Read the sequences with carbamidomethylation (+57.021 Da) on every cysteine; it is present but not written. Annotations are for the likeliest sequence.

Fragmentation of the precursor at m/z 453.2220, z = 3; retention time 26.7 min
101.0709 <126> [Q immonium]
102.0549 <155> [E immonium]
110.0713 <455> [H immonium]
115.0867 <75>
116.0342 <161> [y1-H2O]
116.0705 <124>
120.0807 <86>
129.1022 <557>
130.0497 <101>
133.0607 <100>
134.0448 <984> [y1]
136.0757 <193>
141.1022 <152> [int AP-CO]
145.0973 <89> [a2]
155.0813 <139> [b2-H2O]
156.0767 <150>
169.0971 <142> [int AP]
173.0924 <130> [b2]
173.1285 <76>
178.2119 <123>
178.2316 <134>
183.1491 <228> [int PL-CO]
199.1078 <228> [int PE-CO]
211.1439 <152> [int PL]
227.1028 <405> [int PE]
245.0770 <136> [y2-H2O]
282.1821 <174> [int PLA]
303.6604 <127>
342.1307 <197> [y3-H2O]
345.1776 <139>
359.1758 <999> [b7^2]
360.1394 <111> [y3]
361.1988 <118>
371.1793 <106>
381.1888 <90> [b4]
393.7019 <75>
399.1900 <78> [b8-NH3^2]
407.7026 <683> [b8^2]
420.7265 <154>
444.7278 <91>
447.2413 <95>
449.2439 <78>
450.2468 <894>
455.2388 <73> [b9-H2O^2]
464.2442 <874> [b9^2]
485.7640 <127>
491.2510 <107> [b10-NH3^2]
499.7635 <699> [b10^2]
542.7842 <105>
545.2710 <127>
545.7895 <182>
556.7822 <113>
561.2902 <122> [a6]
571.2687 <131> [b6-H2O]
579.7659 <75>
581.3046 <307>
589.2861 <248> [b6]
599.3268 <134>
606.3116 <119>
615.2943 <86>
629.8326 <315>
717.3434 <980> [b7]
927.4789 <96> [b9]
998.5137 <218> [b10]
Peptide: TAAHAHQPLAPED, probability 99%
Precursor mass error: +1.4 ppm
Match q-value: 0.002
Neutral mass: 1356.644 Da
Residues whose order the peaks leave open: T1-A2, A3-H4, A5-H6, P11-E12

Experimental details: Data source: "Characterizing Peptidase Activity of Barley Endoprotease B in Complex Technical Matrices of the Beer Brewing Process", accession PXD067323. The study covers Hordeum vulgare subsp. vulgare and Komagataella phaffii. Prep note: protease digestion skipped. The peptide ions were fragmented by HCD; the mass spectrometer was Orbitrap Fusion Lumos.